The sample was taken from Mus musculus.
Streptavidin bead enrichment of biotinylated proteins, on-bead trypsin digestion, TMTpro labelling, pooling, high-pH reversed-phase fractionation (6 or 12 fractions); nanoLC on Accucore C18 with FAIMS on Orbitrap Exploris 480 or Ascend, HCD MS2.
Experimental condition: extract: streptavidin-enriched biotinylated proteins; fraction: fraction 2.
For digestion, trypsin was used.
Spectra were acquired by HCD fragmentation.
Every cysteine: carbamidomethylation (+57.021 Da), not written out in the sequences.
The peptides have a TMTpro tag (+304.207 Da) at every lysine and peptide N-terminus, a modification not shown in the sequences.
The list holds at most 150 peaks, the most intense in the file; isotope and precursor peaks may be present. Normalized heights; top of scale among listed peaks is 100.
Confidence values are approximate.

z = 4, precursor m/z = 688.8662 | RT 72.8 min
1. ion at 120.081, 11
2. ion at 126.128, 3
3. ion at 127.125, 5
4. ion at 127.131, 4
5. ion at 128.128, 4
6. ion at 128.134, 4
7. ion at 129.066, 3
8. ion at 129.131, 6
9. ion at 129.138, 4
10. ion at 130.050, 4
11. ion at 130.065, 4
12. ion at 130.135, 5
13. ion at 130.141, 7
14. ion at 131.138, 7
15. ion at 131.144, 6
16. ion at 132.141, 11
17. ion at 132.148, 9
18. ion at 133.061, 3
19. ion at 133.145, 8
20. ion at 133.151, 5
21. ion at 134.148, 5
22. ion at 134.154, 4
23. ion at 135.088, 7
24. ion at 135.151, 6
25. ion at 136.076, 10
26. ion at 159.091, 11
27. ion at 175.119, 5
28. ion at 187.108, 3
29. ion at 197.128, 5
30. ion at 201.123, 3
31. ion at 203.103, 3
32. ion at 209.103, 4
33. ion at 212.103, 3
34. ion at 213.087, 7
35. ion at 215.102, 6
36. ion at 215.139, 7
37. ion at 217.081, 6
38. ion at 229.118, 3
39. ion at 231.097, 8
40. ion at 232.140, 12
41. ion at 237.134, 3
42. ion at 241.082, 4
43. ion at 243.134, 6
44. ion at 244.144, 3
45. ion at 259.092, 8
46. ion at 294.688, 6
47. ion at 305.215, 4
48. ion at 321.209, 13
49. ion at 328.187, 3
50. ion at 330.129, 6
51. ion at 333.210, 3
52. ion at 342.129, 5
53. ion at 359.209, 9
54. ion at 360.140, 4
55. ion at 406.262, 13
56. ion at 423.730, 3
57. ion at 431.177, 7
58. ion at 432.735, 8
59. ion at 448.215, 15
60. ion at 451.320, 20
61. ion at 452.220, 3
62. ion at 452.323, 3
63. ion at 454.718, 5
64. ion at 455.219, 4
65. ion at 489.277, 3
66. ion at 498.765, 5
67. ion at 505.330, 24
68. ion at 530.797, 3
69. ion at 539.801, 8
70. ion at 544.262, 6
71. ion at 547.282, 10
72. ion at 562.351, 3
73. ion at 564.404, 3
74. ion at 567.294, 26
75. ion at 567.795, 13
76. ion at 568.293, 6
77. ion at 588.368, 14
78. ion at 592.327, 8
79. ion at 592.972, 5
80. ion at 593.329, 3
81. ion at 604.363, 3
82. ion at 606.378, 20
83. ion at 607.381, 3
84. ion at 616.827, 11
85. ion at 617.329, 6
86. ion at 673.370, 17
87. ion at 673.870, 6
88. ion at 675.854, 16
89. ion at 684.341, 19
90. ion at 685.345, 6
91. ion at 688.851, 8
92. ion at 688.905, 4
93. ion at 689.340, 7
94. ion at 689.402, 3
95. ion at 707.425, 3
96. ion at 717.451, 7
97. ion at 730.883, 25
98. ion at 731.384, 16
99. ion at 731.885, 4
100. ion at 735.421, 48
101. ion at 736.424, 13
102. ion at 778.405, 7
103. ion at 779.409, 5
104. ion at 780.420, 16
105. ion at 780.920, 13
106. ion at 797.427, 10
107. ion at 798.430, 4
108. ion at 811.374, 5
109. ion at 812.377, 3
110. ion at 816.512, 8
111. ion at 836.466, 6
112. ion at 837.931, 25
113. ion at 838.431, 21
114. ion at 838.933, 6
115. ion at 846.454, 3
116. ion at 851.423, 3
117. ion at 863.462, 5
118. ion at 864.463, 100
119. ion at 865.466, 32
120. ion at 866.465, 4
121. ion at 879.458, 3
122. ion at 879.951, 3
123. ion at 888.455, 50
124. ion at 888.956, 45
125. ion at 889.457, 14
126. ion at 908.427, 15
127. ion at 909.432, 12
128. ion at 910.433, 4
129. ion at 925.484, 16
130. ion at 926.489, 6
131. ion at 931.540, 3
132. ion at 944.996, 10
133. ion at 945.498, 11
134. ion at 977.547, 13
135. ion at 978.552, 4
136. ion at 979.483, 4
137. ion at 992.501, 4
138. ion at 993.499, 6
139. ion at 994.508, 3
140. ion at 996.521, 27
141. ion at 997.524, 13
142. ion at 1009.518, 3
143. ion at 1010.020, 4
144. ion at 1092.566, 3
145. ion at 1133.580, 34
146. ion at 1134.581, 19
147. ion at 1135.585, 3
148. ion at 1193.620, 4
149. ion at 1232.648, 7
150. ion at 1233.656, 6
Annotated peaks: 864.463 b5, 888.455 y16 2+, 735.421 b4, 888.956 y16 2+ M+1, 1133.580 y10, 865.466 b5 M+1, 996.521 y9, 567.294 y10 2+, 730.883 y13 2+, 837.931 y15 2+, 505.330 b2, 838.431 y15 2+ M+1, 606.378 b3, 1134.581 y10 M+1, 684.341 y6, 673.370 y12 2+, 731.384 y13 2+ M+1, 780.420 y14 2+, 925.484 y8, 448.215 y4, 588.368 b3-H2O, 889.457 y16 2+ M+2, 977.547 b6, 780.920 y14 2+ M+1, 567.795 y10 2+ M+1, 406.262 b1, 997.524 y9 M+1, 736.424 b4 M+1, 232.140 y2, 132.141 tag reporter, 945.498 y17 2+ M+1, 616.827 y11 2+, 797.427 y7, 944.996 y17 2+, 547.282 y5, 132.148 tag reporter, 231.097 int. TE, 133.145 tag reporter, 259.092 int. EE, 431.177 int. TDVD, 213.087 int. TE-H2O, 1232.648 y11, 130.141 tag reporter, 131.138 tag reporter, 215.139 int. IT, 926.489 y8 M+1, 617.329 y11 2+ M+1, 568.293 y10 2+ M+2, 330.129 int. DVD, 129.131 tag reporter, 673.870 y12 2+ M+1, 217.081 int. TD, 135.151 tag reporter, 836.466 a5, 131.144 tag reporter, 685.345 y6 M+1, 215.102 int. DV, 1233.656 y11 M+1, 243.134 int. EI, 838.933 y15 2+ M+2, 342.129 int. TEE-H2O, 175.119 y1, 197.128 int. IT-H2O, 134.148 tag reporter, 127.125 tag reporter, 133.151 tag reporter, 130.135 tag reporter, 498.765 y9 2+, 866.465 b5 M+2, 127.131 tag reporter, 305.215 whole tag, 128.128 tag reporter, 128.134 tag reporter, 129.138 tag reporter, 978.552 b6 M+1, 134.154 tag reporter, 798.430 y7 M+1, 209.103 int. HA, 1193.620 b8, 1010.020 y18 2+ M+1, 731.885 y13 2+ M+2, 360.140 int. TEE, 241.082 int. EE-H2O, 707.425 a4, 187.108 int. VS, 328.187 int. VDL, 237.134 int. VH, 1009.518 y18 2+, 229.118 int. DL, 607.381 b3 M+1, 201.123 int. VT, 846.454 b5-H2O, 126.128 tag reporter, 203.103 int. TE-CO, 1135.585 y10 M+2
Rank 1: TVTEEITDVDLVHAQIHVSEGR
How sure: very high
Lower-ranked matches: none close
Molecular formula: C112[13C]7H195N31[15N]2O41 | Calculated mass: 2751.4364 Da | Precursor error: -0.2 ppm | Termini: one end was not made by the enzyme | Order not shown by the fragments: S19-E20